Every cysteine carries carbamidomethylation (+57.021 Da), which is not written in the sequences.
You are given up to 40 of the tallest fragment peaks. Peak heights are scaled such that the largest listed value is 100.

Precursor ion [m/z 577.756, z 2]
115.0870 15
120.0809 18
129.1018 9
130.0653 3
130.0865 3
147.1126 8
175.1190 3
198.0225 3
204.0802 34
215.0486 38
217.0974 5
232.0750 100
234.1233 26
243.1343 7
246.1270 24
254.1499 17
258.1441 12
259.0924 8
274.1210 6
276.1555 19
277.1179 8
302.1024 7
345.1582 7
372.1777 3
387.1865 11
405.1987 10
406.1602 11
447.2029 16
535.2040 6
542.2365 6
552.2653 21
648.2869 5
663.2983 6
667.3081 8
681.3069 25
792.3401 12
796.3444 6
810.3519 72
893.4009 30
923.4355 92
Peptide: ACIEEFEEK [99%]
Mods: only the fixed ones
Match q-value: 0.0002
Observed mass: 1153.497 Da
Annotation: 232.0750 b2, 923.4355 y7, 810.3519 y6, 204.0802 a2, 681.3069 y5, 246.1270 int CI-CO, 552.2653 y4, 276.1555 y2, 120.0809 F immonium, 258.1441 y2-H2O, 792.3401 y6-H2O, 406.1602 int EEF, 387.1865 y3-H2O, 405.1987 y3, 129.1018 y1-H2O, 259.0924 int EE, 277.1179 int EF, 147.1126 y1, 345.1582 b3, 243.1343 int IE, 274.1210 int CI, 663.2983 y5-H2O, 542.2365 y8++, 535.2040 int EEFE, 372.1777 int IEE, 130.0865 y1-NH3

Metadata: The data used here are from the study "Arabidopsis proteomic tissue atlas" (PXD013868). Taxonomy: Arabidopsis thaliana. Protein cleavage by trypsin. MS/MS on Q Exactive HF, fragmentation by HCD.